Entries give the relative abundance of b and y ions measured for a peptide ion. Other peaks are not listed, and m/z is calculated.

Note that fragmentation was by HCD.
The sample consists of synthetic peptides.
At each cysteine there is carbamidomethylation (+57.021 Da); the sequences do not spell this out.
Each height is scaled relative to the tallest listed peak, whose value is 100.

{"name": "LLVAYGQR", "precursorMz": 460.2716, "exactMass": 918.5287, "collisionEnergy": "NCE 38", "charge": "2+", "peak_mz": [175.119,227.175,262.135,360.199,523.262,594.299,693.368], "i": [100,29,10,17,26,47,49], "label": ["y1","b2","y4²⁺","y3","y4","y5","y6"]}

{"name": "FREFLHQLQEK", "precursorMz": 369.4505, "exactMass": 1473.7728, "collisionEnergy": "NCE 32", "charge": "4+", "peak_mz": [147.113,217.113,259.153,276.155,290.648,299.171,304.177,391.711,415.719,433.219,443.242,479.748,517.298,580.288,645.357,693.372,782.416,830.431], "i": [100,5,9,24,5,11,57,37,50,67,8,67,22,28,25,78,11,42], "label": ["y1","b3²⁺","y4²⁺","y2","b4²⁺","y7³⁺","b2","y6²⁺","b6²⁺","b3","y10³⁺","b7²⁺","y4","b4","y5","b5","y6","b6"]}

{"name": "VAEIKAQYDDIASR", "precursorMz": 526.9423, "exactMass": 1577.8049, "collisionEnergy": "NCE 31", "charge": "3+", "peak_mz": [171.113,175.119,262.151,300.155,333.188,446.272,561.299,567.277,583.794,640.336,659.338,676.326,704.857,740.376,839.389,967.448,1038.485,1166.580], "i": [43,19,6,9,22,21,25,6,46,41,22,23,58,100,28,22,39,6], "label": ["b2","y1","y2","b3","y3","y4","y5","b10²⁺","y10²⁺","y11²⁺","b12²⁺","y6","y12²⁺","y13²⁺","y7","y8","y9","y10"]}

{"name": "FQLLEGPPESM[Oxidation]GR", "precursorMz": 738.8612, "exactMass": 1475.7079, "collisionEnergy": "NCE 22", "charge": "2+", "peak_mz": [175.119,232.140,276.134,379.176,389.218,395.182,423.692,466.208,488.214,502.302,544.756,595.250,601.298,631.345,665.327,688.366,692.303,785.419,789.356,846.377,882.472,975.420,1011.515,1088.504,1098.547,1201.588,1245.582,1302.604], "i": [1,4,61,2,59,2,1,6,2,28,2,1,23,38,4,29,5,1,75,100,1,58,2,31,1,29,2,1], "label": ["y1","y2","b2","y3","b3","y7²⁺","y8²⁺","y4","y9²⁺","b4","y10²⁺","y5","y11²⁺","b5","y12²⁺","b6","y6","b7","y7","y8","b8","y9","b9","y10","b10","y11","b11","b12"]}